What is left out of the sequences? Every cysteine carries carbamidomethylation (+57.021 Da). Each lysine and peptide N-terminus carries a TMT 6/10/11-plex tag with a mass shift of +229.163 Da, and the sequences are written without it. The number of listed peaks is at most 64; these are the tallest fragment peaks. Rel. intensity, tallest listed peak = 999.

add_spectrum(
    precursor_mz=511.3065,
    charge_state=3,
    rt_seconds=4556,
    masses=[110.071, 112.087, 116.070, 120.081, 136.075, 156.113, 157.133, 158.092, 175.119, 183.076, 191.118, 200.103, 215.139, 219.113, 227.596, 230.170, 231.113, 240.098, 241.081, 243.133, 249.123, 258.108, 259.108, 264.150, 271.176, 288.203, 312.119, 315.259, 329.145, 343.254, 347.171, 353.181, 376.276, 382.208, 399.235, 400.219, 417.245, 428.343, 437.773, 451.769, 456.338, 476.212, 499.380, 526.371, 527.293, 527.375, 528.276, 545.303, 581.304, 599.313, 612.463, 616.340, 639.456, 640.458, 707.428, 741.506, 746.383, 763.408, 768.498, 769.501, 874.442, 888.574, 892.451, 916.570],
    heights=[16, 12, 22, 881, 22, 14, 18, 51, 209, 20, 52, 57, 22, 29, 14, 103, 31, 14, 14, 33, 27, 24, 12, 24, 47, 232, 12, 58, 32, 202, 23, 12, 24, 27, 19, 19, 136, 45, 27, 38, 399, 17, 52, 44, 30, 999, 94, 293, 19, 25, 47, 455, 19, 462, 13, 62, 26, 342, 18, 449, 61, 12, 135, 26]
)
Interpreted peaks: 175.12 = y1; 288.20 = y2; 417.25 = y3; 545.30 = y4; 616.34 = y5; 763.41 = y6; 382.21 = y6^2+; 892.45 = y7; 343.25 = b1; 456.34 = b2; 527.38 = b3; 640.46 = b4; 769.50 = b5; 916.57 = b6; 158.09 = y1-NH3; 271.18 = y2-NH3; 399.24 = y3-H2O; 400.22 = y3-NH3; 527.29 = y4-H2O; 528.28 = y4-NH3; 264.15 = y4-H2O^2+; 599.31 = y5-NH3; 746.38 = y6-NH3; 874.44 = y7-H2O; 315.26 = a1; 428.34 = a2; 499.38 = a3; 612.46 = a4; 741.51 = a5; 888.57 = a6; 191.12 = int FA-CO; 200.10 = int AQ; 215.14 = int LE-CO; 219.11 = int FA; 240.10 = int QE-H2O; 243.13 = int LE; 258.11 = int QE; 329.15 = int AQE; 347.17 = int FAQ; 476.21 = int EFAQ; 112.09 = Imm-R-NH3; 120.08 = Imm-F; 230.17 = intact tag
Best hit: LLALEFAQELR, 99%
Modified residues: only the fixed ones | Error: +0.3 ppm | Matched intensity: 94% | Residues whose order the peaks leave open: none

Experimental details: Taxon: Mus musculus. Experimental condition: strain: C57BL/6N; sex: male and female mixed in TMT set. The peptides result from digestion with trypsin. The measurements used Orbitrap Exploris 240 as the mass spectrometer and HCD for fragmentation.